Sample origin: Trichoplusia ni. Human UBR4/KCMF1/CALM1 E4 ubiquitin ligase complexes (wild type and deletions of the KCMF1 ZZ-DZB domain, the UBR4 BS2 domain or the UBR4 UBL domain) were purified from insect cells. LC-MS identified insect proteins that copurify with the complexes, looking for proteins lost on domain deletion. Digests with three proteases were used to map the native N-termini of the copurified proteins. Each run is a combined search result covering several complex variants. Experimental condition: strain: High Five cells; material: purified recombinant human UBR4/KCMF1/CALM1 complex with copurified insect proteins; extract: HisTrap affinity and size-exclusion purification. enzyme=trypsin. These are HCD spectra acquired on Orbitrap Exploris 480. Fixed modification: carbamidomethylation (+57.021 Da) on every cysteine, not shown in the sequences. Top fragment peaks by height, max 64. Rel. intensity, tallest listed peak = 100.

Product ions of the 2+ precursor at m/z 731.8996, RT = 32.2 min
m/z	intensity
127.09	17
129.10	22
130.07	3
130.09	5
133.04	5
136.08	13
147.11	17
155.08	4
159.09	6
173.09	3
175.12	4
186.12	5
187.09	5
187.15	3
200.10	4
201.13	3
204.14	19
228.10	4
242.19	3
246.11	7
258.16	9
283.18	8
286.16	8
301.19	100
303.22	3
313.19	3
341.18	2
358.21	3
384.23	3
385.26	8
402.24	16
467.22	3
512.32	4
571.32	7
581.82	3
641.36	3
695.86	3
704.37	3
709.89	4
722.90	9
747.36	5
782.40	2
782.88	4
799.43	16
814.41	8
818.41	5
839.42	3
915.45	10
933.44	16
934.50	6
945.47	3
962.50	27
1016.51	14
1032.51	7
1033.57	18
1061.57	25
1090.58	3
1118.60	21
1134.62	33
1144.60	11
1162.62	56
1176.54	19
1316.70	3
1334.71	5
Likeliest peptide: RLLEETGYVTPGK (confidence 0.99)
Modifications: none; Chemical formula: C65H107N17O21; Monoisotopic mass: 1461.7827 Da; Intensity explained: 67%; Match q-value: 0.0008; From protein: Rho GTPase-activating protein 190 isoform X1 (LOC113498072, A0A7E5VZJ4); Protein positions: 460-472; Protein's organism: Trichoplusia ni
What each peak is:
301.19: y_3
1162.62: b_10
1134.62: a_10
962.50: b_8
1061.57: b_9
129.10: y_1-H2O
204.14: y_2
1033.57: a_9
127.09: int PG-CO
147.11: y_1
799.43: b_7
402.24: y_4
136.08: imm(Y)
1144.60: b_10-H2O
722.90: parent-H2O++
283.18: y_3-H2O
934.50: a_8
130.09: y_1-NH3
186.12: y_2-H2O
155.08: int PG
512.32: b_4
384.23: y_4-H2O
201.13: int VT
581.82: b_10++
641.36: b_5
945.47: b_8-NH3
1316.70: b_12